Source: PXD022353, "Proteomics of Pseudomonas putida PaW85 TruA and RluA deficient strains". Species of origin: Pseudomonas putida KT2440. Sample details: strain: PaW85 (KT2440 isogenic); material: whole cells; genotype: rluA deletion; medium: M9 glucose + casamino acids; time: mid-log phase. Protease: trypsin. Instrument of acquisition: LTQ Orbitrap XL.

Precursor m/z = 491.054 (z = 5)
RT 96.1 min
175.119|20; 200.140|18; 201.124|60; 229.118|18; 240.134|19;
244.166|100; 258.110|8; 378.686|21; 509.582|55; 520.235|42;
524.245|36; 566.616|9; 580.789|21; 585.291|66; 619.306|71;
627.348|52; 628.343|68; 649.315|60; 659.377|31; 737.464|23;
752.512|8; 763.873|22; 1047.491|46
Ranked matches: {"AKVAAGEAGGITQHIGAYHVETDR": "probable, 90%"}
Matched intensity: 71%; Cleavages seen: 11 of 23; Source protein: Translation initiation factor IF-2 (infB, Q88DV7); Position in protein: 371-394; Taxon: Pseudomonas putida; Order taken from the database: A1-K2, V3-E7, G9-I11, T12-Q13, G16-Y18, E21-D23
Peak identities:
175.119|20 <y1>; 200.140|18 <b2>; 201.124|60 <int. VE-28>; 229.118|18 <int. VE>; 240.134|19 <none>;
244.166|100 <none>; 258.110|8 <int. AGE>; 378.686|21 <y6^2+>; 509.582|55 <y13^3+>; 520.235|42 <y4>;
524.245|36 <y9^2+>; 566.616|9 <none>; 580.789|21 <y10^2+>; 585.291|66 <y16^3+>; 619.306|71 <y5>;
627.348|52 <b7>; 628.343|68 <none>; 649.315|60 <y11^2+>; 659.377|31 <none>; 737.464|23 <none>;
752.512|8 <none>; 763.873|22 <y13^2+>; 1047.491|46 <y9>